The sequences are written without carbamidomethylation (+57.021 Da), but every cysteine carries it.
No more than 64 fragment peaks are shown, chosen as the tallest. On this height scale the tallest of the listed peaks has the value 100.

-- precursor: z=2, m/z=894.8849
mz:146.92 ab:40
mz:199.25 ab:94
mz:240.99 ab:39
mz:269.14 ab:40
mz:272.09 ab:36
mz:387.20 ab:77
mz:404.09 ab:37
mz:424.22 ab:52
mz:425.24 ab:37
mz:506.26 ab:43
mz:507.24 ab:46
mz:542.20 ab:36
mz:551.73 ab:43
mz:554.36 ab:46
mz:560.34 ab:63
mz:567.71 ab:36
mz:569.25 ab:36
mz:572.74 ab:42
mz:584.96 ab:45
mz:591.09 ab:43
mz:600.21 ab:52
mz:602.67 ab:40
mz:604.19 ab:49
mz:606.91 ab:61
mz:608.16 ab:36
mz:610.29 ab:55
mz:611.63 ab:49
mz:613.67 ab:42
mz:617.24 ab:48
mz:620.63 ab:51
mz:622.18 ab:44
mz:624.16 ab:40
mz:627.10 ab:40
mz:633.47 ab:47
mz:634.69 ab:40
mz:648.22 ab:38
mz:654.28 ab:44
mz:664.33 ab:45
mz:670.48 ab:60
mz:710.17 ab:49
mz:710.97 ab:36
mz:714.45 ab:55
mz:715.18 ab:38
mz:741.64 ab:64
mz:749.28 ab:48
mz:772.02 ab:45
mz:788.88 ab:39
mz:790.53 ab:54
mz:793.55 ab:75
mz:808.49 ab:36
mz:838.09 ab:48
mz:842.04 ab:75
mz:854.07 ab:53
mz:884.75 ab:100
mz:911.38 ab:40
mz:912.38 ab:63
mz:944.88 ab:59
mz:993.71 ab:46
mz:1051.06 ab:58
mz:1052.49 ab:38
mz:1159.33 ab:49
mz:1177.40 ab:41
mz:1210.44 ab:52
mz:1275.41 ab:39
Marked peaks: 199.25 [a2+] | 387.20 [b3+] | 1159.33 [y9+] | 506.26 [y4+] | 146.92 [y1+] | 911.38 [y7+]
Shortlist:
- LICQDM[+15.9949]TEFETEEK, 90%
Mass error: -2.3 ppm; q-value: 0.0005; Organism: Trichodesmium erythraeum; Measured neutral mass: 1787.755 Da; Residues whose order the peaks leave open: L1-C3, Q4-D5, M6-T7, E8-E10, T11-E13

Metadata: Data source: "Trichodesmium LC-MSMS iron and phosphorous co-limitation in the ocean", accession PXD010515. The specimen is from Trichodesmium erythraeum IMS101. Enzyme: trypsin. Acquisition was done on Orbitrap Fusion. Expect fragment mass errors of up to 0.5 m/z.